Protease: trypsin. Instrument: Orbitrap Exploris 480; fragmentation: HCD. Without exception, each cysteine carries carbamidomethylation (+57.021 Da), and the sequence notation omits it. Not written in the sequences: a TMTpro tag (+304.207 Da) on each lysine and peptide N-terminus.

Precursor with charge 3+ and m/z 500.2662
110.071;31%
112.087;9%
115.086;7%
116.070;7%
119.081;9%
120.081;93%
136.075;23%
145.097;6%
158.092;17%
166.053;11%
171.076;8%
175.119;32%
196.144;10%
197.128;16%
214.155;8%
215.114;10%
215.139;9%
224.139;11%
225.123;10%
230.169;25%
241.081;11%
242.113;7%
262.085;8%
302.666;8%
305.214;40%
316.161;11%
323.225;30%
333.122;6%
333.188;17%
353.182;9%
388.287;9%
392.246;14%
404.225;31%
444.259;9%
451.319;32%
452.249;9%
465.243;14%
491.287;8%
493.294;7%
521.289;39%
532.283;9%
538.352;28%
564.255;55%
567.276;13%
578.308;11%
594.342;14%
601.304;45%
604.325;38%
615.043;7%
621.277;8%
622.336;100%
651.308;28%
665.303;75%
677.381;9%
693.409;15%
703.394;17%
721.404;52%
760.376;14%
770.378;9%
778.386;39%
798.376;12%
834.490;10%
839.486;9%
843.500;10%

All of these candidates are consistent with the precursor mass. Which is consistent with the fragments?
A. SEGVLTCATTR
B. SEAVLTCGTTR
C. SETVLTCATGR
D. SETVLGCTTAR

C = SETVLTCATGR. Count the b and y ions that match: 5 for A, 3 for B, 11 for C and 8 for D.

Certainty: very strong
Peak labels: 112.087 -> immonium R-NH3; 158.092 -> y1-NH3; 175.119 -> y1; 197.128 -> int. LT-H2O; 215.114 -> y2-NH3; 215.139 -> int. LT; 262.085 -> int. TC; 305.214 -> cleaved tag; 316.161 -> y3-NH3; 333.122 -> int. TCA; 333.188 -> y3; 392.246 -> b1; 404.225 -> y4; 493.294 -> a2; 521.289 -> b2; 564.255 -> y5; 594.342 -> a3; 604.325 -> b3-H2O; 622.336 -> b3; 665.303 -> y6; 693.409 -> a4; 703.394 -> b4-H2O; 721.404 -> b4; 760.376 -> y7-H2O; 778.386 -> y7; 834.490 -> b5